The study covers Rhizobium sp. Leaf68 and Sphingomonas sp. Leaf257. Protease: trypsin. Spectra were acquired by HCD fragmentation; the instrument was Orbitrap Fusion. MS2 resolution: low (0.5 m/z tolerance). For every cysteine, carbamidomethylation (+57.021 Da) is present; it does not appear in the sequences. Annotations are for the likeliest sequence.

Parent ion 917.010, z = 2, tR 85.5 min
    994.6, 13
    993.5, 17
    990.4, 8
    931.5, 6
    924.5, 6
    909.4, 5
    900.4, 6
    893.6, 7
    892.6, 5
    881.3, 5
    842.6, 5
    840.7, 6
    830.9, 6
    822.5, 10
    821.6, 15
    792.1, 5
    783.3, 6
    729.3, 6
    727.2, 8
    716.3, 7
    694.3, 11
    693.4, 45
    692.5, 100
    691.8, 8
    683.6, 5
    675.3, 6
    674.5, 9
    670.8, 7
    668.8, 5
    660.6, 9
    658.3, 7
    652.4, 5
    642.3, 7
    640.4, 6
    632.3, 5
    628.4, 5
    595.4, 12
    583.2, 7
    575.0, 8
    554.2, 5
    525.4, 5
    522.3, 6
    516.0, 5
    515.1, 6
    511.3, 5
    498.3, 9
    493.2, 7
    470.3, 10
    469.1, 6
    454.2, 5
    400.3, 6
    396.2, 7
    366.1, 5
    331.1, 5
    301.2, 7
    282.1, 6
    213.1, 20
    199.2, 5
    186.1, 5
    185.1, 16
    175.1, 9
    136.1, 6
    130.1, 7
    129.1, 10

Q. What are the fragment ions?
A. y1 +R 175.1 | y5 595.4 | y6 +P 692.5 | y7 +E 821.6 | y8 +A 892.6 | y9 +T 993.5 | b2 +VL 213.1 | y6-H2O 674.5 | b9-NH3 924.5 | a2 185.1 | a5 470.3 | b5 or y4 498.3 | y6 13C 693.4 | y7 13C 822.5 | y9 13C 994.6

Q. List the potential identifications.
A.
1. VLIDGQDVTAEPPPLLR [almost certain]

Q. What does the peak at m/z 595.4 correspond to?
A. The ion at m/z 595.4 is y5, corresponding to the last 5 residues (PPLLR), charge 1+.

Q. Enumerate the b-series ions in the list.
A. b2.